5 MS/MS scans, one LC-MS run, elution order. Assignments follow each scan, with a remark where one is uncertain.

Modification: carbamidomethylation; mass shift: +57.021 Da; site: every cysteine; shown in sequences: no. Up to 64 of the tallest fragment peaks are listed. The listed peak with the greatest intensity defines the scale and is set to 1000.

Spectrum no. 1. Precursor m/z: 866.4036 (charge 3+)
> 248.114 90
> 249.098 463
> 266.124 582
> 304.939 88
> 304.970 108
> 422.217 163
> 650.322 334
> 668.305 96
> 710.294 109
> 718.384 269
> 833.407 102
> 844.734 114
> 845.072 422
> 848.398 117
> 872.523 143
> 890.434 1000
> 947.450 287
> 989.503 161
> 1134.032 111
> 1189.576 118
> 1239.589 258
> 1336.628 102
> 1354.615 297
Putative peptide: HQGVM[Oxidation]VGM[Oxidation]GLKDCYVGDEAQSKR (confidence 90%)
Peak labels:
b2-18 248.11
b2-17 249.10
b2 266.12
b4 422.22
y6 718.38
y7 833.41
parent-64^3 845.07
y8 890.43
y9 989.50

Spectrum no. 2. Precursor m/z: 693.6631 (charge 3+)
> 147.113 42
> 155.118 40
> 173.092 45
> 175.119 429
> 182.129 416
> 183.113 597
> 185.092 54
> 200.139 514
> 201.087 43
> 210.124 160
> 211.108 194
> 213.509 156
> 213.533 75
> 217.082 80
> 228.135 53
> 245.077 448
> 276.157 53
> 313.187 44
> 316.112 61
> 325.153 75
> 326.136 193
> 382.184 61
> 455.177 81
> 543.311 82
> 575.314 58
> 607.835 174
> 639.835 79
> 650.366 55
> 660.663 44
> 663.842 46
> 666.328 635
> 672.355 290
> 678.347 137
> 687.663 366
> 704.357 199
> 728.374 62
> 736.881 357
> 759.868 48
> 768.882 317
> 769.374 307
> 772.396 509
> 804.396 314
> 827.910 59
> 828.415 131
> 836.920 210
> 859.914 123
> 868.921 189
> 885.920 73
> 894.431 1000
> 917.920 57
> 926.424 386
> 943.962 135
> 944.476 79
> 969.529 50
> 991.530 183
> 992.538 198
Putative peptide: QVDEAEEEVTRM[Oxidation]NTQKR (confidence 99%)
Peak labels:
y1 175.12
a2 200.14
b2-18 210.12
b2-17 211.11
b2 228.14
b3-18 325.15
b3-17 326.14
b4-17 455.18
y9-64^2 543.31
y9^2 575.31
y10-64^2 607.84
y10^2 639.84
y11-64^2 672.36
parent-18^3 687.66
y11^2 704.36
y12-64^2 736.88
y12-18^2 759.87
y12^2 768.88
y13-64^2 772.40
y13^2 804.40
y14-64^2 836.92
y14-18^2 859.91
y14^2 868.92
y15-64^2 894.43
y15-17^2 917.92
y15^2 926.42

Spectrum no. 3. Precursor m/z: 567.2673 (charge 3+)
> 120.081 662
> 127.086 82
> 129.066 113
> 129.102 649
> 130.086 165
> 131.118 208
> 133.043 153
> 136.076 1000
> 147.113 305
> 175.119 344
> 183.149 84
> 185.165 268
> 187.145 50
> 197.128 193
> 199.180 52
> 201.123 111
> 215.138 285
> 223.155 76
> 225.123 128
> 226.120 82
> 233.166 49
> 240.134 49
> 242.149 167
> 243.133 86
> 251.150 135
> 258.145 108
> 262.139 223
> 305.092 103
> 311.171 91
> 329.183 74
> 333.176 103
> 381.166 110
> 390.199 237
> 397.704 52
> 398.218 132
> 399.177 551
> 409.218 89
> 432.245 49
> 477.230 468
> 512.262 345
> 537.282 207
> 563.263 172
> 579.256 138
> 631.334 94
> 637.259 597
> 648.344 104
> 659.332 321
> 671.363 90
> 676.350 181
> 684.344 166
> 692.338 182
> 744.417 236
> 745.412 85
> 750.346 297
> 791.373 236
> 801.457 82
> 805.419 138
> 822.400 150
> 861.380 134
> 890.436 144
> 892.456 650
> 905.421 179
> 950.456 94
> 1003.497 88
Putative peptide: NFHIFYQLCSGADK (confidence 99%)
Peak labels:
immonium F 120.08
GA internal 129.07
y1-18 129.10
y1-17 130.09
immonium C(cam) 133.04
immonium Y 136.08
y1 147.11
HI-28 internal 223.16
QL internal 242.15
HI internal 251.15
y2 262.14
CSG internal 305.09
y3 333.18
b3-18 381.17
y4 390.20
FHI internal 398.22
b3 399.18
y5 477.23
b4 512.26
a5 631.33
y6 637.26
b5 659.33
y7 750.35
b6 822.40
y8-17 861.38
b7 950.46

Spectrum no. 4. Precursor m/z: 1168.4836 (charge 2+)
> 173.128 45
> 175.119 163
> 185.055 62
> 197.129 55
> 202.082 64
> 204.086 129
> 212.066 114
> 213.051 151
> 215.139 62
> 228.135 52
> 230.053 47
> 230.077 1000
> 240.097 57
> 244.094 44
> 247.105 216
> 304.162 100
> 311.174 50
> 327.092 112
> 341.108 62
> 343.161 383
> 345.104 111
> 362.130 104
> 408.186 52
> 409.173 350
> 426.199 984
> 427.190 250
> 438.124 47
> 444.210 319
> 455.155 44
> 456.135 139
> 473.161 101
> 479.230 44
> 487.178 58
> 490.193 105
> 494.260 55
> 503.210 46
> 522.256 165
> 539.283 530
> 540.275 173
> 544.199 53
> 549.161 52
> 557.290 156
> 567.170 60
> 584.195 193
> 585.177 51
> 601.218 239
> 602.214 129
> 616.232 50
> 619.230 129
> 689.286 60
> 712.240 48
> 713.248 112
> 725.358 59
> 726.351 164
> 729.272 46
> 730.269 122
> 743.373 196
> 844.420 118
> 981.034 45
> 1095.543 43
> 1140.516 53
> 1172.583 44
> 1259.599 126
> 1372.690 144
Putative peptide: DNLTLWTSDAQNDDQQEDNN (confidence 90%)
Peak labels:
LT-18 internal 197.13
a2 202.08
b2-18 212.07
b2-17 213.05
LT internal 215.14
NL internal 228.14
b2 230.08
DQ internal 244.09
y2 247.11
b3 343.16
y3-17 345.10
y3 362.13
b4-18 426.20
b4 444.21
y4-18 473.16
DDQQ internal 487.18
WTSD internal 490.19
b5-18 539.28
b5 557.29
y5-18 601.22
y5-17 602.21
y5 619.23
b6-18 725.36
b6-17 726.35
y6-18 729.27
y6-17 730.27
b6 743.37
b7 844.42

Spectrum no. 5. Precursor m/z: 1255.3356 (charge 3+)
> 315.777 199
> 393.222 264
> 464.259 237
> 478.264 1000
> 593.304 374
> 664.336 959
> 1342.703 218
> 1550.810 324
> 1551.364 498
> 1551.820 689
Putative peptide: AAIHAEAPPFVEMSVQQEVLETGIKVVDLLAPYAK (confidence 60%); else something unlisted (confidence 40%)
Peak labels:
b4 393.22
b5 464.26
y4 478.26
b6 593.30
b7 664.34
y28^2 1550.81
b29^2 1551.82

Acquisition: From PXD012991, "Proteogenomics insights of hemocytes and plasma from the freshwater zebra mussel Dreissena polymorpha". The sample derives from Dreissena polymorpha. Proteins run briefly into SDS-PAGE, excised as a single band, trypsin digested; peptides analysed by LC-MS/MS on a Q Exactive HF. Enzyme used for proteolysis: trypsin.